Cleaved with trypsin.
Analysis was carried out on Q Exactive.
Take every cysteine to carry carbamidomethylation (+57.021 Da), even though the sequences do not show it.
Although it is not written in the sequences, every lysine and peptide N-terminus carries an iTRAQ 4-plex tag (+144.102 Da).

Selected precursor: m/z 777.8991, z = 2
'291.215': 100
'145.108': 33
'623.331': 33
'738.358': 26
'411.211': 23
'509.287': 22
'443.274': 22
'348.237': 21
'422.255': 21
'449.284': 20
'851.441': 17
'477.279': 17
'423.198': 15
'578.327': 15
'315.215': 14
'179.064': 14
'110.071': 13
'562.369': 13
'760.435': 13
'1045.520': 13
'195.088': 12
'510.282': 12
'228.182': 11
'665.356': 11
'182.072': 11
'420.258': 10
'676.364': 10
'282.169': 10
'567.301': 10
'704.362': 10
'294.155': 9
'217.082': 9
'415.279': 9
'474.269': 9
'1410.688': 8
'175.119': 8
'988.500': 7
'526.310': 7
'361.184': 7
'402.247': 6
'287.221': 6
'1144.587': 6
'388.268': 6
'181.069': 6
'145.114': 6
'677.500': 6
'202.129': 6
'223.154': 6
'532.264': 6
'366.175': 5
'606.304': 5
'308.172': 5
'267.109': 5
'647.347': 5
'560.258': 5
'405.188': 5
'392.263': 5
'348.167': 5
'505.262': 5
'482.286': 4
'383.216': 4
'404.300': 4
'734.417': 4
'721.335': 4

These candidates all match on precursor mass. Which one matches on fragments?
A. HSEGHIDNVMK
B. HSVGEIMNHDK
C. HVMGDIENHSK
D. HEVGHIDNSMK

Answer: D, HEVGHIDNSMK.

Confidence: very strong, 99%
Assignments: 291.22 (y1) | 422.26 (y2) | 509.29 (y3) | 623.33 (y4) | 738.36 (y5) | 851.44 (y6) | 988.50 (y7) | 1045.52 (y8) | 1144.59 (y9) | 282.17 (b1) | 411.21 (b2) | 510.28 (b3) | 567.30 (b4) | 704.36 (b5) | 606.30 (y4-NH3) | 721.34 (y5-NH3) | 383.22 (a2) | 482.29 (a3) | 676.36 (a5) | 195.09 (int(GH)) | 294.16 (int(VGH)) | 308.17 (int(GHI)) | 366.18 (int(HID)) | 423.20 (int(EVGH)) | 110.07 (immonium H) | 145.11 (intact tag)